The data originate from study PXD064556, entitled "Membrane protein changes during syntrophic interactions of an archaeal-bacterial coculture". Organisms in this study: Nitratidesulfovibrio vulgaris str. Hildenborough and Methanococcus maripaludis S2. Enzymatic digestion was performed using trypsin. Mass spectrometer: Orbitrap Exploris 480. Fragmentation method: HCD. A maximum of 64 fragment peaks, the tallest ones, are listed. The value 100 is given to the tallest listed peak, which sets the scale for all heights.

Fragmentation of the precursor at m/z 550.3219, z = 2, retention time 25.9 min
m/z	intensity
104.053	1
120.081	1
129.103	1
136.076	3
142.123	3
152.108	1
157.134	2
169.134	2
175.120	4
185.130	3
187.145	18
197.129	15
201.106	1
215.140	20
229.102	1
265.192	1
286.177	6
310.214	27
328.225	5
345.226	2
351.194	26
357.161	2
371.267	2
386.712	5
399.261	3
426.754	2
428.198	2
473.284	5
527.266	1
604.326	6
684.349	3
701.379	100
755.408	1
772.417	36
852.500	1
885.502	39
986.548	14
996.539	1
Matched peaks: {"175.120": "y1 +R", "345.226": "y3 +AV", "473.284": "y4 +Q", "604.326": "y5 +M", "701.379": "y6 +P", "351.194": "y6(2+)", "772.417": "y7 +A", "386.712": "y7(2+)", "885.502": "y8 +L", "986.548": "y9 +T", "215.140": "b2 +IT", "328.225": "b3 +L", "399.261": "b4 +A", "684.349": "y6-NH3", "197.129": "b2-H2O", "310.214": "b3-H2O", "187.145": "a2", "371.267": "a4", "157.134": "internal-LA-CO", "185.130": "internal-LA", "201.106": "internal-PM-CO", "229.102": "internal-PM", "286.177": "internal-TLA", "357.161": "internal-PMQ", "428.198": "internal-APMQ", "527.266": "internal-PMQAV", "104.053": "imm(M)"}
Suggested sequence: ITLAPMQAVR (prob. 0.99)
Formula: C48H86N14O13S; Calculated monoisotopic mass: 1098.6219 Da; Bonds covered: 8 of 9; Organism: Methanococcus maripaludis; Order taken from the database: A8-V9